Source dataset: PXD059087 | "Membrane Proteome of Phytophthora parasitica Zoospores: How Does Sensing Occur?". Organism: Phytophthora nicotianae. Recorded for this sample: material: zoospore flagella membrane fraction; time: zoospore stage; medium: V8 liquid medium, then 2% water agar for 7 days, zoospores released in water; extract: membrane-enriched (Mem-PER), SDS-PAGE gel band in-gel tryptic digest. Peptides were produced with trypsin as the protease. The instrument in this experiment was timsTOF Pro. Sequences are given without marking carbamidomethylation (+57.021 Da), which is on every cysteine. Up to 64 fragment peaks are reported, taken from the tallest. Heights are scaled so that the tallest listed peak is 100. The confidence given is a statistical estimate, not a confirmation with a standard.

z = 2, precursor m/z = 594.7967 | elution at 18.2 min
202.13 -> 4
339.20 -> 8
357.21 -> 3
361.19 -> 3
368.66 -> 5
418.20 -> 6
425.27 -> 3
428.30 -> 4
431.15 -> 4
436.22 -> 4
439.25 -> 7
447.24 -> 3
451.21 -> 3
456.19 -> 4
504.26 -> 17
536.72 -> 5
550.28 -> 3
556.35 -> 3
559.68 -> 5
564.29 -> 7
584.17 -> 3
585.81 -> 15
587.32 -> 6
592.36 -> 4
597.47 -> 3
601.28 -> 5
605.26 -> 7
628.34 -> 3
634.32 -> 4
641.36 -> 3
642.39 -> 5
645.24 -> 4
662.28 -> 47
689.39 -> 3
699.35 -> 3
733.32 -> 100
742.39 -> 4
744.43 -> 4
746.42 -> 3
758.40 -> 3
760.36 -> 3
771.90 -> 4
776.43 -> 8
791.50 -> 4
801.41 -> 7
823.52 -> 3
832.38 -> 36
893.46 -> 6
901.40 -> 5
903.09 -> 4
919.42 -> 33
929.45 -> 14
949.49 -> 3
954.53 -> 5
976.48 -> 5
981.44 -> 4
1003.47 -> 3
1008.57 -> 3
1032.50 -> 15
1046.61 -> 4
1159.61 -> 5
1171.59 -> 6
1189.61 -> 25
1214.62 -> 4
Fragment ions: 339.20 b4-H2O | 605.26 y5 | 662.28 y6 | 733.32 y7 | 832.38 y8 | 901.40 y9-H2O | 919.42 y9 | 1032.50 y10
First choice: GVLSVAGDAEDR - confident
Mods: none; Theoretical neutral mass: 1187.5782 Da; Error: +0.5 ppm; Bonds covered: 6 of 11; Observed mass: 1187.579 Da